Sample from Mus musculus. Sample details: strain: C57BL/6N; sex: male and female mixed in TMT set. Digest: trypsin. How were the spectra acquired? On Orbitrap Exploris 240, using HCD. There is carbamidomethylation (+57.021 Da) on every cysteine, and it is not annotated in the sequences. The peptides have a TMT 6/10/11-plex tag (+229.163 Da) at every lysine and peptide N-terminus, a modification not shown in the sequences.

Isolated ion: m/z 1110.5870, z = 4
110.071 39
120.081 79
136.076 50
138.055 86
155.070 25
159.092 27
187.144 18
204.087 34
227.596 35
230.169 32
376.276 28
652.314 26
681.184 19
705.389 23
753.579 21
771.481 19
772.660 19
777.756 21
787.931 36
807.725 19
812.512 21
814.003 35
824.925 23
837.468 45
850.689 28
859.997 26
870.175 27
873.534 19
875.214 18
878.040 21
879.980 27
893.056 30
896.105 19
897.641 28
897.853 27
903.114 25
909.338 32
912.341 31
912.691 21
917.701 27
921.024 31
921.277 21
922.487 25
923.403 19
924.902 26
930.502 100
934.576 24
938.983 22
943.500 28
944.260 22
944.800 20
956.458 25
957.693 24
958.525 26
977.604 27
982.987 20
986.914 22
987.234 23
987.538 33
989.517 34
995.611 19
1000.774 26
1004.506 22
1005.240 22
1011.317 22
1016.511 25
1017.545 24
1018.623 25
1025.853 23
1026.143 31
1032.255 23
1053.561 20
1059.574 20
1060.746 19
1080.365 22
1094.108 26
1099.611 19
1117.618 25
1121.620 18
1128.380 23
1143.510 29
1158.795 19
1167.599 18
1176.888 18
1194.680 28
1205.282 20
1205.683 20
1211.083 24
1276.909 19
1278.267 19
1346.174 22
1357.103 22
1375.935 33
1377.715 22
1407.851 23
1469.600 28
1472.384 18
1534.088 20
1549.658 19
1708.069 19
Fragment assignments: 652.31 = y6 | 1167.60 = y11 | 787.93 = b10++ | 837.47 = b11++ +V | 930.50 = b13++ +AD | 1121.62 = b17++ | 812.51 = b3-H2O | 110.07 = immonium H | 120.08 = immonium F | 136.08 = immonium Y | 159.09 = immonium W | 230.17 = cleaved tag
Plausible peptides:
1. WKGENVATTEVADIVGLVDFVEEVNVYGVPVPGHEGR, probability 60%